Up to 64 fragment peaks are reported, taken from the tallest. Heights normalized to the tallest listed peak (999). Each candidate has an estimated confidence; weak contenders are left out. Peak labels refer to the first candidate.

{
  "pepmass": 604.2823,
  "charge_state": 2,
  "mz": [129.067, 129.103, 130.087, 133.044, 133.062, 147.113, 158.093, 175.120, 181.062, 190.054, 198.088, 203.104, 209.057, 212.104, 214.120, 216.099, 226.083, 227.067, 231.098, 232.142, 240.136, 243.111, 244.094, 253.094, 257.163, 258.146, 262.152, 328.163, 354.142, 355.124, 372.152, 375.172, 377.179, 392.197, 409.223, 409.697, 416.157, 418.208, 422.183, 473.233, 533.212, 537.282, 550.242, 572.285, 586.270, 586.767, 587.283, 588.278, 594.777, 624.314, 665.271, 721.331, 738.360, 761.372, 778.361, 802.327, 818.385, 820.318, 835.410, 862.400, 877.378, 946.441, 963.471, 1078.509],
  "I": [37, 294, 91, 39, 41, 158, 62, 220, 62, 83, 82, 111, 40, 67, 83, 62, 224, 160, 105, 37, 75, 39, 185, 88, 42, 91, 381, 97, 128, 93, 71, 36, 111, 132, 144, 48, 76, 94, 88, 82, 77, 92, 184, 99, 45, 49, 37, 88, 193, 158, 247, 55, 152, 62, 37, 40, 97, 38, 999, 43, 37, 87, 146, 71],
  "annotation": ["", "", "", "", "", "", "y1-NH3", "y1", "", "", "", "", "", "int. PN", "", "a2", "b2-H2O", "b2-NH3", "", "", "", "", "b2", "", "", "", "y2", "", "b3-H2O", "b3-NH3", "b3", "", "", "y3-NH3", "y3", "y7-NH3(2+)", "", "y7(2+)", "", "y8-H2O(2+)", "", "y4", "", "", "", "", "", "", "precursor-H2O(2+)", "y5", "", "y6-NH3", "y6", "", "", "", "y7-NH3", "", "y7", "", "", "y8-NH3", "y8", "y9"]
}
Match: QDQPNSQFSR with an M+1 precursor
Est. probability: 0.90
Explained intensity: 58%
Bonds covered: 9 of 9
Neutral mass: 1206.550 Da (M+1 peak)

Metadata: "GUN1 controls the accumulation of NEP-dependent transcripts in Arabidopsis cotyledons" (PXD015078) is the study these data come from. The sample material stems from Arabidopsis thaliana. The sample: strain: Col-0; genotype: wild type; material: seedlings (cotyledons); treatment: lincomycin; time: 6 days after sowing; extract: soluble protein fraction. enzyme=trypsin. Acquired on Q Exactive.